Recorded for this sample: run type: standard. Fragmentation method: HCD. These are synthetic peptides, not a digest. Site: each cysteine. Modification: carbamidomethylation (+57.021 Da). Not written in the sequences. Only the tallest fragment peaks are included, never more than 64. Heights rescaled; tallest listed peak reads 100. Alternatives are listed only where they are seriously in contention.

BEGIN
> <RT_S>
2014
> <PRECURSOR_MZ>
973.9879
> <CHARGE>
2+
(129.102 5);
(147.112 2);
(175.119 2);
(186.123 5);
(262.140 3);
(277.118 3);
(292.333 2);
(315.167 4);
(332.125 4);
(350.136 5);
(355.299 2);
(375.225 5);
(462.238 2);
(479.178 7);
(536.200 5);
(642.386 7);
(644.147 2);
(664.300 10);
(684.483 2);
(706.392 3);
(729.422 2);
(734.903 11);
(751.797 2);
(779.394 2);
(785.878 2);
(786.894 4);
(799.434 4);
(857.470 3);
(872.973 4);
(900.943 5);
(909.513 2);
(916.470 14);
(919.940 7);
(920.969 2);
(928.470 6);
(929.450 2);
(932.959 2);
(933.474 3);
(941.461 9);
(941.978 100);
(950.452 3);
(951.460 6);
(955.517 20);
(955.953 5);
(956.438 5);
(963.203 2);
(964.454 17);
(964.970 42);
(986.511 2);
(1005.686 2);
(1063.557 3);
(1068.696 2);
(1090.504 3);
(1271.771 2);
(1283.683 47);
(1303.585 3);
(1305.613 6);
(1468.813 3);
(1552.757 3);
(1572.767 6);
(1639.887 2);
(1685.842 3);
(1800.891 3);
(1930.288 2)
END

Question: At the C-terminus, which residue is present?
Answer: Lysine, K.

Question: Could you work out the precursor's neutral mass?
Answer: Result 1945.961 Da; calc: (m/z − 1.00728) × 2.

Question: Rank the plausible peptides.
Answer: DSFEGKPSLEQSPAVLDK
Confidence: confident, 99%
Not ruled out: nothing close

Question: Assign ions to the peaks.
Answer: 129.102 is y1-H2O | 147.112 is y1 | 186.123 is int GK | 262.140 is y2 | 277.118 is int FE | 315.167 is int EGK | 332.125 is b3-H2O | 350.136 is b3 | 375.225 is y3 | 462.238 is int FEGK | 479.178 is b4 | 536.200 is b5 | 642.386 is y6 | 664.300 is b6 | 706.392 is y13++ | 729.422 is y7 | 734.903 is y14++ | 786.894 is b15++ | 799.434 is y15++ | 857.470 is y8 | 872.973 is y16++ | 900.943 is b17++ | 916.470 is y17++ | 964.970 is precursor-H2O++ | 986.511 is y9 | 1090.504 is b10 | 1283.683 is y12 | 1305.613 is b12 | 1468.813 is y14 | 1572.767 is b15 | 1685.842 is b16 | 1800.891 is b17

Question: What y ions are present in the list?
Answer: y1, y2, y3, y6, y7, y8, y9, y12, y13, y14, y15, y16 and y17.